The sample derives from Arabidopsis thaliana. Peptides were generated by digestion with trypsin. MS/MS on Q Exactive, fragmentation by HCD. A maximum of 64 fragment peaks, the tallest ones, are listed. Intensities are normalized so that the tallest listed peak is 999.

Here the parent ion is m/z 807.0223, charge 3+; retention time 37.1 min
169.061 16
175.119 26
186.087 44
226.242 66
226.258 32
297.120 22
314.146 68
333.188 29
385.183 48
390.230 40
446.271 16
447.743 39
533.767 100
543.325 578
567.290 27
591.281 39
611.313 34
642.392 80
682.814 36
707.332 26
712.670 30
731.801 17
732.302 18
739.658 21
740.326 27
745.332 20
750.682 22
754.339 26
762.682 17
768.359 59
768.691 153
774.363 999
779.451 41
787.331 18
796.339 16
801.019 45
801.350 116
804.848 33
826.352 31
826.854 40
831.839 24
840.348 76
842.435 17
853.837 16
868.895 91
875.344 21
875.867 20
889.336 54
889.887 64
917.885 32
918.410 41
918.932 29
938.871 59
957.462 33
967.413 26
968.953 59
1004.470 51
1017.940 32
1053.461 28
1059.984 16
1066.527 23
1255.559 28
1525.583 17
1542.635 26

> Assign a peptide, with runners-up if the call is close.
ANQATVKEDNS[Phospho]DGDDHVPIASR (99%)

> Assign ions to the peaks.
p-98^3+ at 774.363; y5 at 543.325; p-17^3+ at 801.350; y10^2+ at 533.767; y16-98^2+ at 868.895; y6 at 642.392; b16-98^2+ at 840.348; b3 at 314.146; b17-98^2+ at 889.887; y18-98^2+ at 968.953; b17^2+ at 938.871; b16^2+ at 889.336; y19-98^2+ at 1004.470; b4 at 385.183; p-18^3+ at 801.019; b2 at 186.087; y7 at 779.451; y7^2+ at 390.230; y8^2+ at 447.743; y11^2+ at 591.281; y13-98^2+ at 682.814; b9 at 957.462; y15-98^2+ at 804.848; y16^2+ at 917.885; y18^2+ at 1017.940; y3 at 333.188; b12-98 at 1255.559; y19^2+ at 1053.461; y14-98^2+ at 740.326; b6-18 at 567.290; y17^2+ at 967.413; y1 at 175.119; b15-98 at 1542.635; y10 at 1066.527; b3-17 at 297.120; y20^3+ at 745.332; y13^2+ iso1 at 732.302; b8 at 842.435; y13^2+ at 731.801; b14 at 1525.583; y15^2+ at 853.837; b2-17 at 169.061; y4 at 446.271